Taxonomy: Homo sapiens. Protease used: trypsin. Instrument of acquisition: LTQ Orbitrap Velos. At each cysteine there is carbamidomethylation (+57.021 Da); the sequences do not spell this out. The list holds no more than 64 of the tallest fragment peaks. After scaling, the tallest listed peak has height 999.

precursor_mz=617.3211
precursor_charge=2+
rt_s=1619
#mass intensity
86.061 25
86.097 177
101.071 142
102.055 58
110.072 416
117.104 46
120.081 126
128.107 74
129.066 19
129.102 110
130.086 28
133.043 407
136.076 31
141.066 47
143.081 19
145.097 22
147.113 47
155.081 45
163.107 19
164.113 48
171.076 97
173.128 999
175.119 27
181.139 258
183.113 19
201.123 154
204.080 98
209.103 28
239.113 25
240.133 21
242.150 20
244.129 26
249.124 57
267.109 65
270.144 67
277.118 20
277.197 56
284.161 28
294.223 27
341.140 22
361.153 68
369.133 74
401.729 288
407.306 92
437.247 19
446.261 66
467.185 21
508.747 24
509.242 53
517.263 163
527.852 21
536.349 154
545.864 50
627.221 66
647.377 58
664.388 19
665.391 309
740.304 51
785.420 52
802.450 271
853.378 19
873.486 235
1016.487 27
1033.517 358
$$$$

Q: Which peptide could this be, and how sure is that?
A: TVCAHEELLR(+6.02), near certain, 99%

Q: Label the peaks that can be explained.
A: 173.128 = a2+; 110.072 = imm. H; 133.043 = imm. C(cam); 1033.517 = y8+; 665.391 = y5+; 401.729 = y6++; 802.450 = y6+; 181.139 = y1+; 873.486 = y7+; 86.097 = imm. L/I; 517.263 = y8++; 536.349 = y4+; 201.123 = b2+; 407.306 = y3+; 369.133 = internal CAH; 361.153 = b3+; 267.109 = internal HE; 647.377 = y5-H2O+; 102.055 = imm. E; 277.197 = y2-NH3+; 785.420 = y6-NH3+; 164.113 = y1-NH3+; 209.103 = internal AH; 1016.487 = y8-NH3+; 294.223 = y2+; 239.113 = internal HE-CO; 508.747 = y8-NH3++; 467.185 = internal AHEE; 183.113 = b2-H2O+; 437.247 = y7++

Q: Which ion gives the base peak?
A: The ion at m/z 173.128 is a2+, corresponding to the first 2 residues (TV), charge 1+, minus CO.

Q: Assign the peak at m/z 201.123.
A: m/z 201.123 is identified as b2+, representing the first 2 residues (TV), charge 1+.